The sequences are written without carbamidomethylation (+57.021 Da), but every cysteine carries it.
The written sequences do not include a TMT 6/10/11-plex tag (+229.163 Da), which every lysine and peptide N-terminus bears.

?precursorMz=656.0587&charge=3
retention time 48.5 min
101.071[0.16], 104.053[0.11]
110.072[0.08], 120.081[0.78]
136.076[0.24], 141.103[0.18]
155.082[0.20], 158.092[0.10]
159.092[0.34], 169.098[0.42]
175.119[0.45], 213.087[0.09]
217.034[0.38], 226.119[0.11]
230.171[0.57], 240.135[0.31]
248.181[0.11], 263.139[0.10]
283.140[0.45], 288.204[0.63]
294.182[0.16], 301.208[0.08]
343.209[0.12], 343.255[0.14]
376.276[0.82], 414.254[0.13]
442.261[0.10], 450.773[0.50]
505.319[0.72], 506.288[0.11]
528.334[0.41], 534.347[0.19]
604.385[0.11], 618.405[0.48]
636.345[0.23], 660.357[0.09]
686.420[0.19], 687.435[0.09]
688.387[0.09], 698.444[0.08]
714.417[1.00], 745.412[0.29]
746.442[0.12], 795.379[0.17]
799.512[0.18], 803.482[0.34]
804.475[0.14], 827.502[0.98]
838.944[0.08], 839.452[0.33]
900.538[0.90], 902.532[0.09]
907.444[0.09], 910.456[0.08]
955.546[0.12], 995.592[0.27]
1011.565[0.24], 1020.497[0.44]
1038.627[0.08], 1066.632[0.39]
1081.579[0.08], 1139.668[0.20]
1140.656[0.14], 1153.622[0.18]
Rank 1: LGQWLPAAPGQLEK [0.99]
Modified residues: only the fixed ones | Molecular formula: C86[13C]8H150N20[15N]2O23 | Calculated mass: 1965.1453 Da | Precursor mass error: +4.5 ppm | Explained intensity: 58% | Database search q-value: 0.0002 | Residues the ladder does not order: G2-Q3, P6-A7, G10-Q11
Assignments: 101.071 Q immonium, 141.103 int. PA-CO, 155.082 int. PG, 159.092 W immonium, 169.098 int. PA, 226.119 int. APG, 230.171 intact tag, 240.135 int. PAA, 283.140 int. PGQ, 343.255 b1, 376.276 y1, 442.261 y6-NH3(2+), 450.773 y6(2+), 505.319 y2, 528.334 b3, 618.405 y3, 686.420 a4, 714.417 b4, 803.482 y5, 827.502 b5, 900.538 y6, 995.592 b7, 1038.627 a8, 1066.632 b8, 1139.668 y9

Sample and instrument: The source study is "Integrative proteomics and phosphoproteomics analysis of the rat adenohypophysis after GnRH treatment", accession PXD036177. Sample origin: Rattus norvegicus. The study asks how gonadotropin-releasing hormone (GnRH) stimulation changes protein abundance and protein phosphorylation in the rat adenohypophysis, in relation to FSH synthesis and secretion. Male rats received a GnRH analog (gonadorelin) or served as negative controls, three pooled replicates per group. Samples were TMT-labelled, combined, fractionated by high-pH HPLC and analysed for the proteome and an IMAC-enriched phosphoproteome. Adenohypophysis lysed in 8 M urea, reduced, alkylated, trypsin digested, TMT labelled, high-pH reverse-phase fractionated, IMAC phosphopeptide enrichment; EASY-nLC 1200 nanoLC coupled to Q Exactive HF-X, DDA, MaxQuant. Recorded for this sample: material: adenohypophysis; multiplexed conditions: negative control and GnRH (gonadorelin) treated. The sample was digested using trypsin. Precursor fragmentation: HCD.